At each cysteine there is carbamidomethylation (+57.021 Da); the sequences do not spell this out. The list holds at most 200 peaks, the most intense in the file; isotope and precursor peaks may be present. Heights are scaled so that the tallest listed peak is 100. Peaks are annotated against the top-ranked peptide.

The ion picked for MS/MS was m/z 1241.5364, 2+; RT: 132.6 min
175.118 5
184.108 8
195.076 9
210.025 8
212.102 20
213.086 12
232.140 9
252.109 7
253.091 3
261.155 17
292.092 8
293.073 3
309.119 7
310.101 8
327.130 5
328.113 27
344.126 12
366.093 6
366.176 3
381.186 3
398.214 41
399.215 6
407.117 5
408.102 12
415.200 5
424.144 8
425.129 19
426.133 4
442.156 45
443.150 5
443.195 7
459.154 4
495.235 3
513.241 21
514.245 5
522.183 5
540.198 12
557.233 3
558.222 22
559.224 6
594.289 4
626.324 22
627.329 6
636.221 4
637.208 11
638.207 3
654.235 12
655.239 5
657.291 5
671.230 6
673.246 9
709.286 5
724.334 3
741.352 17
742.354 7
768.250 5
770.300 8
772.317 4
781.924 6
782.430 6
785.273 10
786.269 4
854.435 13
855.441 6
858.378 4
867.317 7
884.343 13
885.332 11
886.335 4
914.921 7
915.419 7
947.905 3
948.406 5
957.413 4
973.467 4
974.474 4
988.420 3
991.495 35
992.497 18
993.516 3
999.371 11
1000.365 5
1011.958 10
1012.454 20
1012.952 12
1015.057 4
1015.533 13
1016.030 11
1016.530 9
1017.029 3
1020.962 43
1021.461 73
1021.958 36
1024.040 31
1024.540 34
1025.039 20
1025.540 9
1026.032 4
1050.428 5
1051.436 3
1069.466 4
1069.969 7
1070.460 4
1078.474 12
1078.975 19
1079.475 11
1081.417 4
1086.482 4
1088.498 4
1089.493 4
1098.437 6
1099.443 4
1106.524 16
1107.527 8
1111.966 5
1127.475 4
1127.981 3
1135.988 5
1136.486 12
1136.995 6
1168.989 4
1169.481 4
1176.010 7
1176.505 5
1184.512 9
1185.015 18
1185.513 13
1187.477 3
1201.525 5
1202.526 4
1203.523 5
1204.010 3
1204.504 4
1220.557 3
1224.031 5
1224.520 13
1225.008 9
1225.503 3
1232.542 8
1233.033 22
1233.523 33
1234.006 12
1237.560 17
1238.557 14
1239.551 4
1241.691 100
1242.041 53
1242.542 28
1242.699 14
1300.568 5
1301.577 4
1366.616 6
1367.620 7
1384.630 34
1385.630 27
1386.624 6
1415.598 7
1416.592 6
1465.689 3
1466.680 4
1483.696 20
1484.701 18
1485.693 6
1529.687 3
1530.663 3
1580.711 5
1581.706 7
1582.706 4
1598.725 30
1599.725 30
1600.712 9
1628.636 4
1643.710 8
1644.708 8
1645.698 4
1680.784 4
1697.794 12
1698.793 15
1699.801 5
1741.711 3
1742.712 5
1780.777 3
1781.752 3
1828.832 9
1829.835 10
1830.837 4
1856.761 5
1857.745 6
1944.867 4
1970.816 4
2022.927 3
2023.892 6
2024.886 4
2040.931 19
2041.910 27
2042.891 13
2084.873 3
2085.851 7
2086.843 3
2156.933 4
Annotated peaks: 184.108 -> a2, 195.076 -> b2-17, 212.102 -> b2, 213.086 -> int. PD, 252.109 -> int. HN, 253.091 -> int. DH, 261.155 -> y2, 309.119 -> b3-18, 310.101 -> b3-17, 327.130 -> b3, 328.113 -> int. PDD, 344.126 -> int. PDM, 366.176 -> int. DHL, 381.186 -> y3-17, 398.214 -> y3, 399.215 -> y3+i, 424.144 -> b4-18, 425.129 -> b4-17, 426.133 -> b4-17+i, 442.156 -> b4, 443.195 -> int. PDMV, 459.154 -> int. DPDM, 495.235 -> y4-18, 513.241 -> y4, 514.245 -> y4+i, 522.183 -> b5-17, 558.222 -> int. PDMVD, 559.224 -> int. PDMVD+i, 626.324 -> y5, 627.329 -> y5+i, 636.221 -> b6-18, 637.208 -> b6-17, 638.207 -> b6-17+i, 654.235 -> b6, 655.239 -> b6+i, 657.291 -> int. PDMVDV, 671.230 -> int. PDDPDM, 741.352 -> y6, 742.354 -> y6+i, 768.250 -> b7-17, 785.273 -> b7, 854.435 -> y7, 855.441 -> y7+i, 867.317 -> b8-17, 884.343 -> b8, 914.921 -> y15(2+), 915.419 -> y15(2+)+i, 991.495 -> y8, 992.497 -> y8+i, 999.371 -> b9, 1000.365 -> b9+i, 1011.958 -> y17-18(2+), 1012.454 -> y17-17(2+), 1012.952 -> y17-17(2+)+i, 1020.962 -> y17(2+), 1021.461 -> y17(2+)+i, 1021.958 -> y17(2+)+2i, 1069.466 -> y18-18(2+), 1069.969 -> y18-17(2+), 1078.474 -> y18(2+), 1078.975 -> y18(2+)+i, 1079.475 -> y18(2+)+2i, 1081.417 -> b10-17, 1098.437 -> b10, 1099.443 -> b10+i, 1106.524 -> y9, 1107.527 -> y9+i, 1127.475 -> y19-17(2+), 1127.981 -> y19-17(2+)+i, 1135.988 -> y19(2+), 1136.486 -> y19(2+)+i, 1136.995 -> y19(2+)+2i, 1176.010 -> y20-17(2+), 1176.505 -> y20-17(2+)+i, 1184.512 -> y20(2+), 1185.015 -> y20(2+)+i, 1185.513 -> y20(2+)+2i, 1237.560 -> y10, 1238.557 -> y10+i, 1239.551 -> y10+2i, 1366.616 -> y11-18, 1367.620 -> y11-18+i, 1384.630 -> y11, 1385.630 -> y11+i, 1386.624 -> y11+2i, 1465.689 -> y12-18, 1466.680 -> y12-17, 1483.696 -> y12, 1484.701 -> y12+i, 1485.693 -> y12+2i, 1580.711 -> y13-18, 1581.706 -> y13-17, 1582.706 -> y13-17+i, 1598.725 -> y13, 1599.725 -> y13+i, 1628.636 -> b14, 1697.794 -> y14, 1698.793 -> y14+i, 1699.801 -> y14+2i, 1741.711 -> b15, 1742.712 -> b15+i, 1828.832 -> y15, 1829.835 -> y15+i, 1830.837 -> y15+2i, 2023.892 -> y17-17, 2024.886 -> y17-17+i
Match: NPDDPDMVDVFMDHLDIDHNK (confidence 99%)
Modified residues: none | Molecular formula: C105H156N28O38S2 | Theoretical neutral mass: 2481.0577 Da | Error: +0.2 ppm | Backbone bonds with an ion: 18 of 20 | Protein: Filaggrin (FLG, P20930) | Precursor neutral mass: 2481.058 Da | Stretches of unproven order: P5-D6, N20-K21

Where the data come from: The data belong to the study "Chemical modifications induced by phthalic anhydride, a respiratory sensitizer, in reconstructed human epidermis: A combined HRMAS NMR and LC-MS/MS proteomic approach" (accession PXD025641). This sample is of Homo sapiens origin. The digesting enzyme was trypsin. For these measurements the instrument was Q Exactive HF.